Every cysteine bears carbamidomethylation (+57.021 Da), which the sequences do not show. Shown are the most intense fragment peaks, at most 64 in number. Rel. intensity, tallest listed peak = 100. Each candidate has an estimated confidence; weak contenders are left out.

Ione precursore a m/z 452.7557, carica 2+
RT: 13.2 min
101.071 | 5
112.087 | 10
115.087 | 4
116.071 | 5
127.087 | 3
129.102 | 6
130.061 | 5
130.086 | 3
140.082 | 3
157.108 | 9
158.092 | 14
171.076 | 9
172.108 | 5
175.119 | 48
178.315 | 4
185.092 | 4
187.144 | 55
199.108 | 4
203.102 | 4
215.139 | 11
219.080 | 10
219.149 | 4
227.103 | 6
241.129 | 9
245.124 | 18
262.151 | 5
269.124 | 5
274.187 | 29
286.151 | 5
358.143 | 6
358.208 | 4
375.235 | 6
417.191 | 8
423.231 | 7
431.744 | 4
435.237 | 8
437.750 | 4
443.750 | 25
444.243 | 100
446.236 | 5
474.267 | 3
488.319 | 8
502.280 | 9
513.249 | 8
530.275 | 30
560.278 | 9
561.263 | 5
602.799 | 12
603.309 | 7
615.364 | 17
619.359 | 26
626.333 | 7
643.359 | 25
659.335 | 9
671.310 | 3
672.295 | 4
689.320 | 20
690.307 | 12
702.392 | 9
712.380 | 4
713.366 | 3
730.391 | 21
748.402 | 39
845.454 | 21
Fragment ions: 112.087 R-NH3 immonium, 157.108 y1-H2O, 158.092 y1-NH3, 175.119 y1, 245.124 y2-NH3, 262.151 y2, 269.124 b2-NH3, 286.151 b2, 358.208 y3-NH3, 375.235 y3, 417.191 b3, 443.750 prec-H2O 2+, 444.243 prec-NH3 2+, 488.319 y4, 502.280 a4, 513.249 b4-NH3, 530.275 b4, 615.364 a5, 619.359 y5, 626.333 b5-NH3, 643.359 b5, 702.392 a6, 712.380 b6-H2O, 713.366 b6-NH3, 730.391 b6, 748.402 y6
Top hit: REMIISR (secure)
Formula: C37H69N13O11S; Precursor error: +0.9 ppm; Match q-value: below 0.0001; Observed mass: 903.497 Da

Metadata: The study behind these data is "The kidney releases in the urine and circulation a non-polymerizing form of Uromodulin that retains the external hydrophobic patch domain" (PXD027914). Sample details: organism: Homo sapiens; method: Orbitrap Fusion Lumos, trypsin digest, EThcD. Protein digestion was performed with trypsin. Fragmentation used: HCD.